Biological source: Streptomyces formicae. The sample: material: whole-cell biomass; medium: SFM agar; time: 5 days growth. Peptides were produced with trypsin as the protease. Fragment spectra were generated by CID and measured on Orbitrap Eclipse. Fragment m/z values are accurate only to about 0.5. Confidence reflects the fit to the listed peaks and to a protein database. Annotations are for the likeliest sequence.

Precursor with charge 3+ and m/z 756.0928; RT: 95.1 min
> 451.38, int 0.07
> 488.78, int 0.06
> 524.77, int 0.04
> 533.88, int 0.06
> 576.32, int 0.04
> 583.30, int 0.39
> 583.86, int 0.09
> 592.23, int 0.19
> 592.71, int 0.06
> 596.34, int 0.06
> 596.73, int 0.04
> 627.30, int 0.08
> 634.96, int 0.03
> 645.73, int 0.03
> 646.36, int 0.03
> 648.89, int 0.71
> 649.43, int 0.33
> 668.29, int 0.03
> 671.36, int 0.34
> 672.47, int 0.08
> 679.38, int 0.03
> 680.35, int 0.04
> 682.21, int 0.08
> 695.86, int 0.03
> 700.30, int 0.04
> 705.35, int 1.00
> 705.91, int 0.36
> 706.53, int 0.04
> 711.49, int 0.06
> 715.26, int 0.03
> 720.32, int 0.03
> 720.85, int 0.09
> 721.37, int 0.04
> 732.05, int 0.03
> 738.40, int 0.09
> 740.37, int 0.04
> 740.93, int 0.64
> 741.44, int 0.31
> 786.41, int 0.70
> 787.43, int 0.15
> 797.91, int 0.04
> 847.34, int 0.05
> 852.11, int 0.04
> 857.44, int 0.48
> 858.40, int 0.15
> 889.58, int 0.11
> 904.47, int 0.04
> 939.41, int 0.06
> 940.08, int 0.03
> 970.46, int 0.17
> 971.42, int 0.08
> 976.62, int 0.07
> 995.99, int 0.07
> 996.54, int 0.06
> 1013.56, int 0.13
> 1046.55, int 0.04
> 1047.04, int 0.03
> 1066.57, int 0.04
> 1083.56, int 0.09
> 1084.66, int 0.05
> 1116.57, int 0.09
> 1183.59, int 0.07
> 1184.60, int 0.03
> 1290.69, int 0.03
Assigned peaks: y(6) 671.36, y(7) +D 786.41, y(8) +A 857.44, y(9) +L 970.46, y(10) +L 1083.56, b(3) +[TMTpro]-TYV 668.29, b(8) 1183.59, b(9) 2+ +L 648.89, b(10) 2+ +L 705.35, b(11) 2+ +A 740.93, b(16) 2+ 995.99, b(17) 2+ +T 1046.55, y(11) 2+ or b(8) 2+ 592.23, y(6) M+1 672.47, y(7) M+1 787.43, y(8) M+1 858.40, y(9) M+1 971.42, b(8) M+1 1184.60
First choice: [TMTpro]-TYVLDTSVLLADPNALTR [90%]
Calculated monoisotopic mass: 2265.2541 Da
Source protein: Protein PhoH2 (KY5_5154, A0A291QEY8)
Location: 70-87
Taxon: Streptomyces formicae
Observed mass: 2265.257 Da
Residues the ladder does not order: T1-V3, L4-V8, P13-L16